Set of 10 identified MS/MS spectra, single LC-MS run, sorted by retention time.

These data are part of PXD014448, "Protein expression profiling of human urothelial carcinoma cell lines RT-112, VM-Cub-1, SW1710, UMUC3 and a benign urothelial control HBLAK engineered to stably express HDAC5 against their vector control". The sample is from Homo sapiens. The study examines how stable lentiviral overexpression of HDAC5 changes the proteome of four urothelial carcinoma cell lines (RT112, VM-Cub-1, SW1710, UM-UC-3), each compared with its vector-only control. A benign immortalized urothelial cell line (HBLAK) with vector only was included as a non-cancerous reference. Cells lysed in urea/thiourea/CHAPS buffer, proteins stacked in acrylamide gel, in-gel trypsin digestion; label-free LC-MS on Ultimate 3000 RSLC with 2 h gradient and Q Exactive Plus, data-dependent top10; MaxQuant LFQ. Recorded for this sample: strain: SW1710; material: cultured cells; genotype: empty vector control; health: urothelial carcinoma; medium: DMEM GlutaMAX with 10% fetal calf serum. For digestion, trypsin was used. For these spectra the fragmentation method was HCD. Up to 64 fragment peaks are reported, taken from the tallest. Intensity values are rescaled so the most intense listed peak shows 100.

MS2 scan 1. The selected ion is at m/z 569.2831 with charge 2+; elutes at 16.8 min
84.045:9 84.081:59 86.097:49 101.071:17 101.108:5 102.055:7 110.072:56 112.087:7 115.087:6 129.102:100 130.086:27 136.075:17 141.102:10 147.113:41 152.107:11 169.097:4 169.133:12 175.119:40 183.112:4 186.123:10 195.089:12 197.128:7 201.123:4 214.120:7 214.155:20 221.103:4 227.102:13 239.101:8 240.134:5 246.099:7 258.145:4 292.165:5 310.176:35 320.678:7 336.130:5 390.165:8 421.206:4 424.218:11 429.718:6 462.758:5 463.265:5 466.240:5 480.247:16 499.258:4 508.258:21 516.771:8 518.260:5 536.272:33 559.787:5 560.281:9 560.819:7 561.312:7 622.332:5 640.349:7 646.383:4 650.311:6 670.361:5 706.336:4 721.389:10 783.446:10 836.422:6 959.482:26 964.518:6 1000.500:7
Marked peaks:
| m/z | ion |
|---|---|
| 175.119 | y1 |
| 646.383 | y6 |
| 783.446 | y7 |
| 1000.500 | y9 |
| 195.089 | b2 |
| 560.281 | precursor-H2O(2+) |
| 86.097 | immonium L/I |
| 110.072 | immonium H |
| 112.087 | immonium R-NH3 |
Plausible peptides:
* HGC[Carbamidomethyl]HTVIASR	99%
Error: +0.6 ppm | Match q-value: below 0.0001 | Source protein: Peroxisomal 2,4-dienoyl-CoA reductase [(3E)-enoyl-CoA-producing] (DECR2, Q9NUI1)

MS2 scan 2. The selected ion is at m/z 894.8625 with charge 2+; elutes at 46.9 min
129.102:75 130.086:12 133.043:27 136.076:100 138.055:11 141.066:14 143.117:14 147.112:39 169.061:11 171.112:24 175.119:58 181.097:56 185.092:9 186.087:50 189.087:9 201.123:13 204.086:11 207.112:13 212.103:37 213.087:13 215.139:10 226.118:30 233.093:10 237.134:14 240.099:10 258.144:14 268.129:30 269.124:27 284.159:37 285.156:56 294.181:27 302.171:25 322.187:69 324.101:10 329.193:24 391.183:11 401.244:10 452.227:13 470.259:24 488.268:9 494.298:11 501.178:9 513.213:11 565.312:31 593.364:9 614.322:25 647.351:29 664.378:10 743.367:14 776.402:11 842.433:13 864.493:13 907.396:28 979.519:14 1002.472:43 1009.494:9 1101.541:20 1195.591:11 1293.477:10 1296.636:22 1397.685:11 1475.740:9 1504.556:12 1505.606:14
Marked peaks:
| m/z | ion |
|---|---|
| 147.112 | y1 |
| 391.183 | y3 |
| 1293.477 | y9 |
| 1504.556 | y11 |
| 186.087 | b2 |
| 285.156 | b3 |
| 129.102 | y1-H2O |
| 130.086 | y1-NH3 |
| 258.144 | y2-H2O |
| 169.061 | b2-NH3 |
| 268.129 | b3-NH3 |
| 513.213 | internal-PNWD |
| 133.043 | immonium C(cam) |
| 136.076 | immonium Y |
Plausible peptides:
* QGVPNWDC[Carbamidomethyl]DYYDEK	90%
Error: +0.4 ppm | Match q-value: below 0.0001 | Source protein: Methionine--tRNA ligase, mitochondrial (MARS2, Q96GW9)

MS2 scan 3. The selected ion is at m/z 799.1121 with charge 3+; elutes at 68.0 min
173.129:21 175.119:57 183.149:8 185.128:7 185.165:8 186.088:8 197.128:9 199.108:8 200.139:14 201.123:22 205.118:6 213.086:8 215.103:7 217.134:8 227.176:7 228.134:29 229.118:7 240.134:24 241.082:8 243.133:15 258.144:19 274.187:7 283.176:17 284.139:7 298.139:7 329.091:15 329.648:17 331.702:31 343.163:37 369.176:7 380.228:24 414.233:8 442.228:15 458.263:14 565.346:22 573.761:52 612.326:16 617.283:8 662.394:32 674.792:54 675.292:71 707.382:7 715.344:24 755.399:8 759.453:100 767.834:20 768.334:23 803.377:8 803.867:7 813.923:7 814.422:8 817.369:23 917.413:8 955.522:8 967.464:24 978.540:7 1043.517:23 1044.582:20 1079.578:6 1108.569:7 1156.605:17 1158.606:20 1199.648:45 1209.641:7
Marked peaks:
| m/z | ion |
|---|---|
| 175.119 | y1 |
| 755.399 | y7 |
| 955.522 | y9 |
| 1199.648 | y11 |
| 258.144 | b2 |
| 240.134 | b2-H2O |
Plausible peptides:
* KEVELIVQEKPFTVEISPGPR	90%
Error: -0.6 ppm | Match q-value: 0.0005 | Source protein: Vascular cell adhesion protein 1 (VCAM1, P19320)

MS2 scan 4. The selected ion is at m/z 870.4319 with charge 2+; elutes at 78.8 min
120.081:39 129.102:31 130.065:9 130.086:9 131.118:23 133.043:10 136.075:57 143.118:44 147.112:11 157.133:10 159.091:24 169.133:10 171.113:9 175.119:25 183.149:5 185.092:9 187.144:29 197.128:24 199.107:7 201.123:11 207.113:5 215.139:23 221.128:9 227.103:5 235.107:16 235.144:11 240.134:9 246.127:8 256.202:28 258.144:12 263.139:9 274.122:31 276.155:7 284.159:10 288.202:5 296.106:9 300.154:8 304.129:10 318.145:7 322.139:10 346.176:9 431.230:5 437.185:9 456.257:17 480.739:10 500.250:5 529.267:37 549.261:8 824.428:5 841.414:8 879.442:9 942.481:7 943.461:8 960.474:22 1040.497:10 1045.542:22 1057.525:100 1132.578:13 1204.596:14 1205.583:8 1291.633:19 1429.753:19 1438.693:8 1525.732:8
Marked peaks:
| m/z | ion |
|---|---|
| 175.119 | y1 |
| 549.261 | y5 |
| 960.474 | y9 |
| 480.739 | y9(2+) |
| 1057.525 | y10 |
| 529.267 | y10(2+) |
| 1204.596 | y11 |
| 1291.633 | y12 |
| 1438.693 | y13 |
| 1525.732 | y14 |
| 215.139 | b2 |
| 1040.497 | y10-NH3 |
| 197.128 | b2-H2O |
| 284.159 | b3-H2O |
| 431.230 | b4-H2O |
| 187.144 | a2 |
| 201.123 | internal-LS |
| 207.113 | internal-SF-CO |
| 235.107 | internal-SF |
| 240.134 | internal-VTG-H2O |
| 258.144 | internal-VTG |
| 304.129 | internal-SFS-H2O |
| 322.139 | internal-SFS |
| 120.081 | immonium F |
Plausible peptides:
* TLSFSFPPNTVTGSER	99%
Error: -1.9 ppm | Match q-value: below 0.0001 | Source protein: CD109 antigen (CD109, Q6YHK3)

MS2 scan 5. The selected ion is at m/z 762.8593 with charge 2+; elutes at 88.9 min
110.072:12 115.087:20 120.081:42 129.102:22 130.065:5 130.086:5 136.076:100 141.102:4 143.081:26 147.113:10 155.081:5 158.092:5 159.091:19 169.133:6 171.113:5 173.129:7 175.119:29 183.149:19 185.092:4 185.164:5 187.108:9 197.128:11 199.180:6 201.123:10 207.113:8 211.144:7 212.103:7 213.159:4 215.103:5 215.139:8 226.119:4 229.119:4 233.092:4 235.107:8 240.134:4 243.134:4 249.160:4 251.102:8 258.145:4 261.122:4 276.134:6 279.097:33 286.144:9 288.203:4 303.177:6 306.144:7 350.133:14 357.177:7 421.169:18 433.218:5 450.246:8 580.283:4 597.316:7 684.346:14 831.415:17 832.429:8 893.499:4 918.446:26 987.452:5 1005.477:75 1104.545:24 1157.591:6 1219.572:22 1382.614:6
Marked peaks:
| m/z | ion |
|---|---|
| 175.119 | y1 |
| 303.177 | y2 |
| 450.246 | y3 |
| 597.316 | y4 |
| 684.346 | y5 |
| 831.415 | y6 |
| 918.446 | y7 |
| 1005.477 | y8 |
| 1104.545 | y9 |
| 1219.572 | y10 |
| 143.081 | b2 |
| 306.144 | b3 |
| 421.169 | b4 |
| 158.092 | y1-NH3 |
| 433.218 | y3-NH3 |
| 580.283 | y4-NH3 |
| 115.087 | a2 |
| 187.108 | internal-VS |
| 207.113 | internal-AY-CO |
| 215.103 | internal-DV |
| 235.107 | internal-AY |
| 251.102 | internal-YD-CO |
| 276.134 | internal-FQ |
| 279.097 | internal-YD |
| 350.133 | internal-AYD |
| 120.081 | immonium F |
| 136.076 | immonium Y |
Plausible peptides:
* AAYDVSSFSFFQR	99%
Error: -0.3 ppm | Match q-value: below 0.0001 | Source protein: Synaptobrevin homolog YKT6 (YKT6, O15498)

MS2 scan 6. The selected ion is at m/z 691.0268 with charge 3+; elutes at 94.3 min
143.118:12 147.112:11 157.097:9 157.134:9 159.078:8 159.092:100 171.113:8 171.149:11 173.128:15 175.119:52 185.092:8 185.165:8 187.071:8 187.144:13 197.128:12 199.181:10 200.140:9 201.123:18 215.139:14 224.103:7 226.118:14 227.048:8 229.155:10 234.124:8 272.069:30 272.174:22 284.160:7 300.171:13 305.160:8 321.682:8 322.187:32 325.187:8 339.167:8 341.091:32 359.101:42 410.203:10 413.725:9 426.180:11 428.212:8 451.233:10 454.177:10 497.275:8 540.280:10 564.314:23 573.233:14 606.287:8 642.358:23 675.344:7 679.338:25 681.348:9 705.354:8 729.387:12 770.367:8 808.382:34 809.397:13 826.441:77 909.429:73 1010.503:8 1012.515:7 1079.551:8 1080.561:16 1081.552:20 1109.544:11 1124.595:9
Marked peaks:
| m/z | ion |
|---|---|
| 175.119 | y1 |
| 642.358 | y5 |
| 321.682 | y5(2+) |
| 729.387 | y6 |
| 826.441 | y7 |
| 413.725 | y7(2+) |
| 1012.515 | y8 |
| 606.287 | b7 |
| 705.354 | b8 |
| 675.344 | y12-NH3(2+) |
| 159.092 | immonium W |
Plausible peptides:
* YGAASGVVPGSLWPSPEQLR	90%
Error: +2.5 ppm | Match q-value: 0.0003 | Source protein: Large ribosomal subunit protein mL64 (GADD45GIP1, Q8TAE8)

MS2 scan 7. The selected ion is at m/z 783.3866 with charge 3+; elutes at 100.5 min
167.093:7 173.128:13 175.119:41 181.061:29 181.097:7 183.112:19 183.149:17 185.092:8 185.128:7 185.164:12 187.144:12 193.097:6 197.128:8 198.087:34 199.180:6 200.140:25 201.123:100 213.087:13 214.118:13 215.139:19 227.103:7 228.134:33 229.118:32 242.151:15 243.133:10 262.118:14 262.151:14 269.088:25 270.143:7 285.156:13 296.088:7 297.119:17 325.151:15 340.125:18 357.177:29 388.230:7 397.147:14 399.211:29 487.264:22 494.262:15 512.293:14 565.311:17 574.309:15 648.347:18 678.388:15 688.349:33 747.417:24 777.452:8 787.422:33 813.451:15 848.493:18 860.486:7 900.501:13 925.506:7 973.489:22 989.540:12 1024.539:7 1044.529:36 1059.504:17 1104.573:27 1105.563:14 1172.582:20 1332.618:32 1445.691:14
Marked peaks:
| m/z | ion |
|---|---|
| 175.119 | y1 |
| 262.151 | y2 |
| 399.211 | y3 |
| 512.293 | y4 |
| 813.451 | y7 |
| 973.489 | y8 |
| 1044.529 | y9 |
| 1172.582 | y10 |
| 1332.618 | y11 |
| 1445.691 | y12 |
| 229.118 | b2 |
| 357.177 | b3 |
| 201.123 | a2 |
| 285.156 | internal-NLG |
Plausible peptides:
* DIQVNLGYLC[Carbamidomethyl]QAC[Carbamidomethyl]TSLLHSR	99%
Error: -1.4 ppm | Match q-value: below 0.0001 | Source protein: Nucleoporin NUP188 (NUP188, Q5SRE5)

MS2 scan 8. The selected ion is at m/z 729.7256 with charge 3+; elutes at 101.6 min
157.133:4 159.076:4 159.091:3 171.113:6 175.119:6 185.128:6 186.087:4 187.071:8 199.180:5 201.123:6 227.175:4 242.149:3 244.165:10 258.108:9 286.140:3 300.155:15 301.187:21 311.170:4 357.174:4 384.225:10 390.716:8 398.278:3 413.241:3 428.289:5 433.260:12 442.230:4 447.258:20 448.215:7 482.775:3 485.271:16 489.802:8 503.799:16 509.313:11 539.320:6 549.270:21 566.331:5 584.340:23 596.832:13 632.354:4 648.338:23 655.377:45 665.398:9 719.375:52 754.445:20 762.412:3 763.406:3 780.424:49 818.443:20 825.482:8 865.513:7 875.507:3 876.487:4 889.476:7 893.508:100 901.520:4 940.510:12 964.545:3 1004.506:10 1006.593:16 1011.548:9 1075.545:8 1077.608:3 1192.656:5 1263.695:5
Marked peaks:
| m/z | ion |
|---|---|
| 175.119 | y1 |
| 889.476 | y8 |
| 300.155 | b3 |
| 442.230 | b5 |
| 825.482 | b9 |
| 413.241 | b9(2+) |
| 940.510 | b10 |
| 201.123 | a2 |
Plausible peptides:
* DLAAAAAKLDGTLSVDLASTQR	90%
Error: +0.3 ppm | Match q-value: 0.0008 | Source protein: Outer dynein arm-docking complex subunit 1 (ODAD1, Q96M63)

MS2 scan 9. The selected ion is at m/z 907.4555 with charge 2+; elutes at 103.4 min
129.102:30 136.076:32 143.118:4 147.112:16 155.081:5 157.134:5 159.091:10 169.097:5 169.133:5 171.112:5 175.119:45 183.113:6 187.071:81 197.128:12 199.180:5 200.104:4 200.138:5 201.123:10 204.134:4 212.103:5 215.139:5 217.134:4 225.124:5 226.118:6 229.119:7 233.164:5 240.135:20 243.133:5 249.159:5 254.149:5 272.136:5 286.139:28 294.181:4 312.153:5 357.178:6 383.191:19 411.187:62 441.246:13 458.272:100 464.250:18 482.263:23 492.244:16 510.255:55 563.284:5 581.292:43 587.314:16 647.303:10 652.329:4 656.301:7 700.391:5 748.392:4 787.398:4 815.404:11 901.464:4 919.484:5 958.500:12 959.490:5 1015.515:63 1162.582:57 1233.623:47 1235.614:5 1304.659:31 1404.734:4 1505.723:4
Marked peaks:
| m/z | ion |
|---|---|
| 175.119 | y1 |
| 458.272 | y4 |
| 587.314 | y5 |
| 700.391 | y6 |
| 901.464 | y8 |
| 958.500 | y9 |
| 1015.515 | y10 |
| 1162.582 | y11 |
| 1233.623 | y12 |
| 1304.659 | y13 |
| 225.124 | b2 |
| 411.187 | b4 |
| 510.255 | b5 |
| 581.292 | b6 |
| 652.329 | b7 |
| 441.246 | y4-NH3 |
| 492.244 | b5-H2O |
| 563.284 | b6-H2O |
| 197.128 | a2 |
| 254.149 | a3 |
| 383.191 | a4 |
| 482.263 | a5 |
| 143.118 | internal-LG-CO |
| 171.112 | internal-LG |
| 187.071 | internal-GE |
| 201.123 | internal-EV-CO |
| 215.139 | internal-IE-CO |
| 229.119 | internal-EV |
| 243.133 | internal-IE |
| 286.139 | internal-GEV |
| 357.178 | internal-NIE |
Plausible peptides:
* [Gln->pyro-Glu]-QLGEVAAFGGSNIEPSVR	99%
Error: -2.3 ppm | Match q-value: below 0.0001 | Source protein: Utrophin (UTRN, P46939)

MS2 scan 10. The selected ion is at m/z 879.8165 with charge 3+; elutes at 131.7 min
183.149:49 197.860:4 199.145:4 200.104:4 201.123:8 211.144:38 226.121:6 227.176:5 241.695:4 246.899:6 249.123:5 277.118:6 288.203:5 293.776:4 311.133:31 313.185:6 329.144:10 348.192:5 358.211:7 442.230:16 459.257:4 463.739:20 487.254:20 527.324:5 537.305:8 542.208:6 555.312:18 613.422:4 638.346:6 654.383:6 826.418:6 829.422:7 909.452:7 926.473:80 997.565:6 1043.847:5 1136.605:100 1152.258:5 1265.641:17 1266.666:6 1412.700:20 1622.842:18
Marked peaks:
| m/z | ion |
|---|---|
| 288.203 | y2 |
| 829.422 | y6 |
| 926.473 | y7 |
| 463.739 | y7(2+) |
| 1136.605 | y9 |
| 1265.641 | y10 |
| 1412.700 | y11 |
| 1622.842 | y13 |
| 329.144 | b3 |
| 442.230 | b4 |
| 555.312 | b5 |
| 654.383 | b6 |
| 909.452 | y7-NH3 |
| 311.133 | b3-H2O |
| 537.305 | b5-H2O |
| 997.565 | b9-H2O |
| 183.149 | internal-IP-CO |
| 200.104 | internal-AQ |
| 211.144 | internal-IP |
| 227.176 | internal-LL |
| 249.123 | internal-FT |
| 277.118 | internal-FE |
| 313.185 | internal-AQL |
| 348.192 | internal-VFT |
| 358.211 | internal-PIF |
| 459.257 | internal-FTIP |
| 487.254 | internal-PIFE |
Plausible peptides:
* EAQLLVFTIPIFEPLPSQYYIR	99%
Error: +0.9 ppm | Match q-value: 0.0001 | Source protein: Activating signal cointegrator 1 complex subunit 3 (ASCC3, Q8N3C0)